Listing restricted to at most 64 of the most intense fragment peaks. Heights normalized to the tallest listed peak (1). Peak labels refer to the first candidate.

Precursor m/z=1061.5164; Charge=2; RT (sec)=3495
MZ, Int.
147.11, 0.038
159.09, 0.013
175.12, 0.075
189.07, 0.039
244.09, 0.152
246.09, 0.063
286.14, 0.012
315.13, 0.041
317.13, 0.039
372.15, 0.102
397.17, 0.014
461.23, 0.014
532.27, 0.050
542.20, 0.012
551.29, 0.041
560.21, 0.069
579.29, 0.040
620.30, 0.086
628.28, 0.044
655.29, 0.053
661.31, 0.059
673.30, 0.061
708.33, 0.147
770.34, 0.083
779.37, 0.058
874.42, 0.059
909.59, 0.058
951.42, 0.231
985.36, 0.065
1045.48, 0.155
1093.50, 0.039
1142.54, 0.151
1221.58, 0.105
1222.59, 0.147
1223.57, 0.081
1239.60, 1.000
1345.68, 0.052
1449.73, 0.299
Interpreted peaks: 147.11 -> y1 +K, 461.23 -> y5, 532.27 -> y6 +A, 661.31 -> y7 +E, 874.42 -> y9 +NV, 1045.48 -> y11 +GN, 1142.54 -> y12 +P, 1239.60 -> y13 +P, 620.30 -> y13++, 1449.73 -> y15 +PL, 189.07 -> b2 +GM, 246.09 -> b3 +G, 317.13 -> b4 +A, 560.21 -> b6 +QD, 673.30 -> b7 +I, 770.34 -> b8 +P, 1221.58 -> y13-H2O, 1222.59 -> y13-NH3, 542.20 -> b6-H2O, 655.29 -> b7-H2O, 244.09 -> int QD, 315.13 -> int AQD, 372.15 -> int GAQD
Suggested sequence: GMGAQDIPLPPGNNVEAGDAAK
Assignment confidence: confident
Other candidates: none
Formula: C89H144N26O32S
Theoretical neutral mass: 2121.0161 Da
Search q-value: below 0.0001
Precursor neutral mass: 2121.018 Da

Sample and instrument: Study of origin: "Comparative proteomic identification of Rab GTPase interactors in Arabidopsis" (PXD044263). Sample from Arabidopsis thaliana. Sample details: strain: Col-0; material: roots; treatment: naphthyl acetic acid; dose: 5 µM; time: 3 days after treatment (17 days growth); medium: 0.3x Murashige and Skoog, 1% sucrose, liquid; extract: anti-GFP co-immunoprecipitation of crosslinked microsomes. The digest was prepared with trypsin. MS/MS acquired on Q Exactive.